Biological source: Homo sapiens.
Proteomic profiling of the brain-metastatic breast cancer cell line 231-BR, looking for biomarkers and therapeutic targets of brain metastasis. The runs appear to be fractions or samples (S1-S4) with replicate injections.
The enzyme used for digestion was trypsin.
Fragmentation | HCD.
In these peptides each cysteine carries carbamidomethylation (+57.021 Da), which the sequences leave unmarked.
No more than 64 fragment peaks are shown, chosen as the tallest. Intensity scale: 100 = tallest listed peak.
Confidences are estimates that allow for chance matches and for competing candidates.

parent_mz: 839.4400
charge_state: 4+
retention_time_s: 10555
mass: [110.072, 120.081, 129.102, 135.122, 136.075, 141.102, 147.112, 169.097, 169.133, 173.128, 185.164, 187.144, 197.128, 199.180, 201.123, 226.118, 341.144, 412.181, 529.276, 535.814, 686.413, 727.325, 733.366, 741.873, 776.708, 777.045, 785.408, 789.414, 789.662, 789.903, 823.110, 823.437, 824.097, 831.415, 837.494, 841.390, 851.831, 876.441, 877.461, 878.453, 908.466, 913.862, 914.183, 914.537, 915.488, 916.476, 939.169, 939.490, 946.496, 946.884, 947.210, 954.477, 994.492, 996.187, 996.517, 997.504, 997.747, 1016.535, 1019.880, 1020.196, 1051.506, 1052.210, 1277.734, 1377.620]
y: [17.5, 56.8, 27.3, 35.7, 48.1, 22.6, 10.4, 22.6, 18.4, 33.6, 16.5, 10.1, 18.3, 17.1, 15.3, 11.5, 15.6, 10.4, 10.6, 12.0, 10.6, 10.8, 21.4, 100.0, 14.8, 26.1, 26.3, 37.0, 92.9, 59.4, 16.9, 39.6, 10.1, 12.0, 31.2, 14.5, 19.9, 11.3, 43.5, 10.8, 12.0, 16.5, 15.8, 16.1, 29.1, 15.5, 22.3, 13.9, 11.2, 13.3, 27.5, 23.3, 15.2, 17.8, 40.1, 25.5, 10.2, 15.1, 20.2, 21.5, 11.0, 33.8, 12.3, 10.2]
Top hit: SLPAGDALYLSFNPPQPSRGTDRLDLPVTTR
Estimated confidence: 90%
Formula: C148H236N42O47
Theoretical neutral mass: 3353.7368 Da
Precursor error: -1.8 ppm
From protein: Rho guanine nucleotide exchange factor 2 (ARHGEF2, Q92974)
Species: Homo sapiens
Precursor neutral mass: 3353.731 Da
Residues the ladder does not order: S1-L2, G5-L8, S11-D22, L24-D25, L26-R31
Fragment annotation:
immonium F	120.081
immonium Y	136.075
a2	173.128
b2	201.123
int. PAG	226.118
int. PAGD	341.144
int. PAGDA	412.181
y9(2+)	535.814
y6	686.413
y21(3+)	785.408
y29(4+)	789.414
y29(4+) M+1	789.662
y22(3+)	823.110
y23(3+)	877.461
y8	914.537
y17-17(2+)	946.496
y27(3+)	996.187
y27(3+) M+1	996.517
b19-18(2+)	997.504
y28(3+)	1019.880
y29(3+)	1052.210